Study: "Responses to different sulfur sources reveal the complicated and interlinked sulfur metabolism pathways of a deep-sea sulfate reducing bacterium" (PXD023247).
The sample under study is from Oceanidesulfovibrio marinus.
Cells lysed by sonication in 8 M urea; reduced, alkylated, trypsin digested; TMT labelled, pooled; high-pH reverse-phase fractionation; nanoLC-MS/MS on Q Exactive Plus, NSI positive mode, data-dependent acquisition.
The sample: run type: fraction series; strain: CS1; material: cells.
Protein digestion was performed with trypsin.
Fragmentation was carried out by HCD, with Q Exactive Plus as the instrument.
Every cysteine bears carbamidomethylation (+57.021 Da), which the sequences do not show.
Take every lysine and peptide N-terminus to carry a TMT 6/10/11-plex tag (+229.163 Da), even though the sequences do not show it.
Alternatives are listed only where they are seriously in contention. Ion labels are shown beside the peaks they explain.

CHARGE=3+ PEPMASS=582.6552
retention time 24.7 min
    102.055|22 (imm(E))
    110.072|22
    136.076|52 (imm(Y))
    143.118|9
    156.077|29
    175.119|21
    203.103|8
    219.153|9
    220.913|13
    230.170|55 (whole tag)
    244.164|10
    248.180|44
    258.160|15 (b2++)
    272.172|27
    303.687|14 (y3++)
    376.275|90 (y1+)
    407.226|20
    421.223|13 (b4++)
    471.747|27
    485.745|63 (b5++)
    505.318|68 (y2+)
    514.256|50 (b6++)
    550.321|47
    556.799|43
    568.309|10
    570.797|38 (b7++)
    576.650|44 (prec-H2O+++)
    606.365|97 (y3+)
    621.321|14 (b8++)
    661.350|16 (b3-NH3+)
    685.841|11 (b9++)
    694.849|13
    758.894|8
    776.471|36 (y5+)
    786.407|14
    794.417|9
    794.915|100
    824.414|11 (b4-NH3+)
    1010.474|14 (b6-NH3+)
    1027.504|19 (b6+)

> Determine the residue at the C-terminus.
K, that is, lysine.

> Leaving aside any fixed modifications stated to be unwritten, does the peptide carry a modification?
No, none.

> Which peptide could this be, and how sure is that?
REYYEGLTEK, 0.99

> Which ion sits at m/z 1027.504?
Ion b6+ is the peak at m/z 1027.504: the first 6 residues (REYYEG), charge 1+.

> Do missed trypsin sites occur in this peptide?
1 altogether: after R1.

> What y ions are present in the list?
y1, y2, y3 and y5.

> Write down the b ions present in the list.
b2, b4, b5, b6, b7, b8 and b9.